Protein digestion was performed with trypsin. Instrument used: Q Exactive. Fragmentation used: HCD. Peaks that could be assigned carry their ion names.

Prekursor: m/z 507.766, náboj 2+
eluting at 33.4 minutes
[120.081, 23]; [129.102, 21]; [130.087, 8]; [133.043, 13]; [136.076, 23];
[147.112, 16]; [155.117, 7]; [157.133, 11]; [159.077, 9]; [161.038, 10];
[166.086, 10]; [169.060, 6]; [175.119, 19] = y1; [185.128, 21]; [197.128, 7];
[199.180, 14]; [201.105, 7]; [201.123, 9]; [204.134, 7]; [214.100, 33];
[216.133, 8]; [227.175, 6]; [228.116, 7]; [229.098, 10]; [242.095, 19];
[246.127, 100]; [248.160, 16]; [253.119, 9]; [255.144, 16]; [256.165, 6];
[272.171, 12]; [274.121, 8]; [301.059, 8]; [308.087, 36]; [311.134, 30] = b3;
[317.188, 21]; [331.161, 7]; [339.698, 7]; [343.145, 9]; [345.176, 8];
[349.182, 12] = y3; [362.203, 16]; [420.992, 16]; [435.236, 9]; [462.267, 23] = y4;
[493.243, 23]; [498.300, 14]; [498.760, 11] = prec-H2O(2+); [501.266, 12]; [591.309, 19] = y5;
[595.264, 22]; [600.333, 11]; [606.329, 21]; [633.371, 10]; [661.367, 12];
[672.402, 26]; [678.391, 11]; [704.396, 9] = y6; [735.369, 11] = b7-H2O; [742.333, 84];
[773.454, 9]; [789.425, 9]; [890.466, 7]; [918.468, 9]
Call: [Gln->pyro-Glu]-QAQLELSSR (confidence 0.90)
Modified residues: cyclisation to pyroglutamate on the N-terminus
Elemental formula: C42H71N13O16
Share of listed intensity explained: 13%
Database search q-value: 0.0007
Observed mass: 1013.517 Da
Order not shown by the fragments: Q1-Q3